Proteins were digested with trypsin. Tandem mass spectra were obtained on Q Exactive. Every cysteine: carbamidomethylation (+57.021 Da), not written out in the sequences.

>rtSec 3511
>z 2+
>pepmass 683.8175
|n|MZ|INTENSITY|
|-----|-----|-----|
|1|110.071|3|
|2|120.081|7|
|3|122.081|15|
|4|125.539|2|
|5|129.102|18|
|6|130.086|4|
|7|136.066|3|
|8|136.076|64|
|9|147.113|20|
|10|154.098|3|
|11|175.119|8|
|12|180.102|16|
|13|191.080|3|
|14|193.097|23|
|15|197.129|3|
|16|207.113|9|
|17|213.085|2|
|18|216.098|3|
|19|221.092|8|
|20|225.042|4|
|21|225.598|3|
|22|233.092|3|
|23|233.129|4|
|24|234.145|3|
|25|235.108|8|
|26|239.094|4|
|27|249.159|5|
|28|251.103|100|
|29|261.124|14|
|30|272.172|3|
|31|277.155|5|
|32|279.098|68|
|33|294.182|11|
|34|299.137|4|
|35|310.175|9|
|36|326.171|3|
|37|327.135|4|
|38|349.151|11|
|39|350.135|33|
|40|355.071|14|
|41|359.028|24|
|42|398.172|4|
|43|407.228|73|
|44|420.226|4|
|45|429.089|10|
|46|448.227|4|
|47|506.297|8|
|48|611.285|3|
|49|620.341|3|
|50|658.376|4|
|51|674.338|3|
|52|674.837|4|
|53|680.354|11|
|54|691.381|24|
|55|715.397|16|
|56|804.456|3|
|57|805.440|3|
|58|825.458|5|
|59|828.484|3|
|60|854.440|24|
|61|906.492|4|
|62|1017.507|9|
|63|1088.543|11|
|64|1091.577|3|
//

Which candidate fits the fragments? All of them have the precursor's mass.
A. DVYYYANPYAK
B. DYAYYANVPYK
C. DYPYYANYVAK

Answer: B, DYAYYANVPYK. Tally of matched b and y ions: 1 for A, 11 for B and 3 for C.

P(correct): 99%
Fragment annotation: 147.113 = y1 +K, 310.175 = y2 +Y, 407.228 = y3 +P, 506.297 = y4 +V, 620.341 = y5 +N, 691.381 = y6 +A, 854.440 = y7 +Y, 1017.507 = y8 +Y, 1088.543 = y9 +A, 279.098 = b2 +DY, 350.135 = b3 +A, 129.102 = y1-H2O, 130.086 = y1-NH3, 251.103 = a2, 197.129 = internal VP, 207.113 = internal YA-CO, 233.129 = internal PY-CO, 235.108 = internal YA, 261.124 = internal PY, 299.137 = internal YY-CO, 327.135 = internal YY, 349.151 = internal YAN, 398.172 = internal YAY, 136.076 = imm(Y)